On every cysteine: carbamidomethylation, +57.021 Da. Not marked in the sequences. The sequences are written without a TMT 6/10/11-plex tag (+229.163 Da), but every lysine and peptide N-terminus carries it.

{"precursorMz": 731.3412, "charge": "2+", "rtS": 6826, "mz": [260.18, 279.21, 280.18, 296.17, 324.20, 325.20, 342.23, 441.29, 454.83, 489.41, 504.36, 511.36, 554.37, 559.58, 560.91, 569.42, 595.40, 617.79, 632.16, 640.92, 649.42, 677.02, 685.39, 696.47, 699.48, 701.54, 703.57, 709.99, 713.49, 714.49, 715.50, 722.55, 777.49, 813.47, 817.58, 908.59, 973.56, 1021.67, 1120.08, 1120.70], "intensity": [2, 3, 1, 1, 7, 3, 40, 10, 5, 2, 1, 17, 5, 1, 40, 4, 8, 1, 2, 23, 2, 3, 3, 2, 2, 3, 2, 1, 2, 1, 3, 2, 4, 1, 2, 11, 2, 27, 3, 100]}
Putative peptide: STACQMLVCY (confidence 99%)
Modified residues: only the fixed ones; Molecular formula: C58[13C]4H101N14[15N]O19S3; Theoretical neutral mass: 1460.6665 Da; Error: +0.9 ppm; Share of listed intensity explained: 61%; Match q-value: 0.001; Protein: Importin-5 (IPO5, O00410); Residues: 679-688; Precursor neutral mass: 1460.668 Da; Cleavage: one end was not made by the enzyme
Labelled peaks: y2 (342.23), y3 (441.29), y4 (554.37), y5 (685.39), y7 (973.56), b3 (489.41), b4 (649.42), b5 (777.49), b6 (908.59), b7 (1021.67), b8 (1120.70), y2-H2O (324.20)

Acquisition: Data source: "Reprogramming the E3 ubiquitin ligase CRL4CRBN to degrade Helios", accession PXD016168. The sample was obtained from Homo sapiens. Experimental condition: run type: fraction series; strain: Jurkat; material: cells; health: T-cell acute lymphoblastic leukemia cell line; time: 4 hours; tmt channels: vehicle (DMSO) x3, ALV1 1 µM, ALV2 1 µM; fraction: 12. enzyme=trypsin. MS2 spectra: CID, acquired on Orbitrap Fusion Lumos. The fragment scans are low resolution (about ±0.5 m/z).